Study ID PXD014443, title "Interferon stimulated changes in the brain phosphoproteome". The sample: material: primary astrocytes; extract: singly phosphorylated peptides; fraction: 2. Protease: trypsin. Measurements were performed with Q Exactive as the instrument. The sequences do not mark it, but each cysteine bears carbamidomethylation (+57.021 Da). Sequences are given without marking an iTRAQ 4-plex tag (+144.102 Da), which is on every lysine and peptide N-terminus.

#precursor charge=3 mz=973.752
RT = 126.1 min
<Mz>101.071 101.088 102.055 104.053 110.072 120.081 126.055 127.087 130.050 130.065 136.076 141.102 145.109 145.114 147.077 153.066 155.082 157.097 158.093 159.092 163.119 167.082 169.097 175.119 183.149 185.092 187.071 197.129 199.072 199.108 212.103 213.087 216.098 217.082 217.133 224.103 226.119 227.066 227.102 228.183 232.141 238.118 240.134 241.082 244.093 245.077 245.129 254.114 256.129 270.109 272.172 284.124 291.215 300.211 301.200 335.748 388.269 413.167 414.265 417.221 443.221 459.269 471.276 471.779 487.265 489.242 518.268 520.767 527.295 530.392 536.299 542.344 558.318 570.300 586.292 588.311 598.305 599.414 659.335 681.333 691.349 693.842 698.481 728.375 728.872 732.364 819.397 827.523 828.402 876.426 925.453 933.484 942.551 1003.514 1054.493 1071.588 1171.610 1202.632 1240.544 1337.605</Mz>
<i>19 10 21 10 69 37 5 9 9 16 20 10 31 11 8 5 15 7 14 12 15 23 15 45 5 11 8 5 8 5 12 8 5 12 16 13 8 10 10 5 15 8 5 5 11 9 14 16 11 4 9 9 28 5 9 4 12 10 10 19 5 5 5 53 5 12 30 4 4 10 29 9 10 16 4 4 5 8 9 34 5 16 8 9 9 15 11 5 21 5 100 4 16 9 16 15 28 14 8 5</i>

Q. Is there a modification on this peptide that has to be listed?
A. Yes, record phosphorylation on S3 and phosphorylation on S10.

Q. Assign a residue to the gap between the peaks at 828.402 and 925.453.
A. A difference of 97.051 is observed; it matches proline (P), residue mass 97.053.

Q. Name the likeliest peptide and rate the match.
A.
* LKS[Phospho]VEDEMDS[Phospho]PGEEPFYTGQGR (confidence 99%)

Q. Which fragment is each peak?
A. 101.071: immonium Q; 102.055: immonium E; 104.053: immonium M; 120.081: immonium F; 127.087: int. PG-CO; 136.076: immonium Y; 145.109: intact tag; 155.082: int. PG; 158.093: y_1-NH3; 175.119: y_1; 187.071: int. GE; 199.108: int. EP-CO; 217.082: int. ED-CO; 217.133: int. PF-CO; 227.066: int. ED-H2O; 227.102: int. EP; 232.141: y_2; 245.077: int. ED; 245.129: int. PF; 284.124: int. PGE; 300.211: b_3-H3PO4 2+; 413.167: int. PGEE; 414.265: b_5-H3PO4 2+; 417.221: y_4; 471.779: b_6-H3PO4 2+; 518.268: y_5; 520.767: b_6 2+; 530.392: b_2; 536.299: b_7-H3PO4 2+; 599.414: b_3-H3PO4; 659.335: b_9-H3PO4 2+; 681.333: y_6; 698.481: b_4-H3PO4; 827.523: b_5-H3PO4; 828.402: y_7; 925.453: y_8; 942.551: b_6-H3PO4; 1054.493: y_9; 1071.588: b_7-H3PO4; 1202.632: b_8-H3PO4; 1337.605: y_12